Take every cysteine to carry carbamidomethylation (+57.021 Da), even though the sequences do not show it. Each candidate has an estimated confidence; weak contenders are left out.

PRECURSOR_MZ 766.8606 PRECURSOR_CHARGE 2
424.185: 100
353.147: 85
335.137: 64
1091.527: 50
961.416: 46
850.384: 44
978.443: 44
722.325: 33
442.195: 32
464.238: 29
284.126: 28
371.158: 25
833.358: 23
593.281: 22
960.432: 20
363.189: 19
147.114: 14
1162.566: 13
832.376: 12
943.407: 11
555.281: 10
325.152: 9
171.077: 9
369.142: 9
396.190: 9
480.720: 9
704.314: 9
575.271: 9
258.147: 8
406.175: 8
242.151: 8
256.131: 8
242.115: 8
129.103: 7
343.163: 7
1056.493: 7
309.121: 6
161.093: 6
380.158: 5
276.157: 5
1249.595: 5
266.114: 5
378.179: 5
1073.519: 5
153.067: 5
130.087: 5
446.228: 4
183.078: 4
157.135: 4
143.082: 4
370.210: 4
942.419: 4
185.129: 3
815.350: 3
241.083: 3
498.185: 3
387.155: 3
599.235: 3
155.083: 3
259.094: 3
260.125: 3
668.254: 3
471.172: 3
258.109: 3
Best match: (-17.03)-QATSALQQEETSEK [high, 99%]
Modifications: cyclisation to pyroglutamate on the N-terminus | Elemental formula: C62H101N17O28 | Calculated mass: 1531.7002 Da | Matched intensity: 83% | Cleavages seen: 12 of 13 | Protein's organism: Homo sapiens | Observed mass: 1531.707 Da
Annotation:
424.185: 100 "b5-H2O"
353.147: 85 "b4-H2O"
335.137: 64 "unassigned"
1091.527: 50 "y9"
961.416: 46 "y8-NH3"
850.384: 44 "y7"
978.443: 44 "y8"
722.325: 33 "y6"
442.195: 32 "b5"
464.238: 29 "y4"
284.126: 28 "b3"
371.158: 25 "b4"
833.358: 23 "y7-NH3"
593.281: 22 "y5"
960.432: 20 "y8-H2O"
363.189: 19 "y3"
147.114: 14 "y1"
1162.566: 13 "y10"
832.376: 12 "y7-H2O"
943.407: 11 "unassigned"
555.281: 10 "b6"
325.152: 9 "unassigned"
171.077: 9 "unassigned"
369.142: 9 "int(QEE-H2O)"
396.190: 9 "unassigned"
480.720: 9 "y8-H2O 2+"
704.314: 9 "y6-H2O"
575.271: 9 "y5-H2O"
258.147: 8 "y2-H2O"
406.175: 8 "unassigned"
242.151: 8 "int(LQ)"
256.131: 8 "a3"
242.115: 8 "int(ATS-H2O)"
129.103: 7 "y1-H2O"
343.163: 7 "a4"
1056.493: 7 "unassigned"
309.121: 6 "unassigned"
161.093: 6 "unassigned"
380.158: 5 "unassigned"
276.157: 5 "y2"
1249.595: 5 "y11"
266.114: 5 "b3-H2O"
378.179: 5 "unassigned"
1073.519: 5 "y9-H2O"
153.067: 5 "unassigned"
130.087: 5 "y1-NH3"
446.228: 4 "y4-H2O"
183.078: 4 "b2"
157.135: 4 "int(AL-CO)"
143.082: 4 "unassigned"
370.210: 4 "int(LQQ)"
942.419: 4 "unassigned"
185.129: 3 "int(AL)"
815.350: 3 "unassigned"
241.083: 3 "int(EE-H2O)"
498.185: 3 "unassigned"
387.155: 3 "int(QEE)"
599.235: 3 "unassigned"
155.083: 3 "a2"
259.094: 3 "int(EE)"
260.125: 3 "int(ATS)"
668.254: 3 "unassigned"
471.172: 3 "unassigned"
258.109: 3 "int(QE)"

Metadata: Taxon: Homo sapiens. The sample: clinical group: histologically normal; time: adult; material: heart; extract: basic reversed-phase peptide fractionation; method: basic reversed-phase fractionation, LTQ Orbitrap Velos; fraction: 18. The peptides result from digestion with trypsin. Spectra were acquired by HCD fragmentation.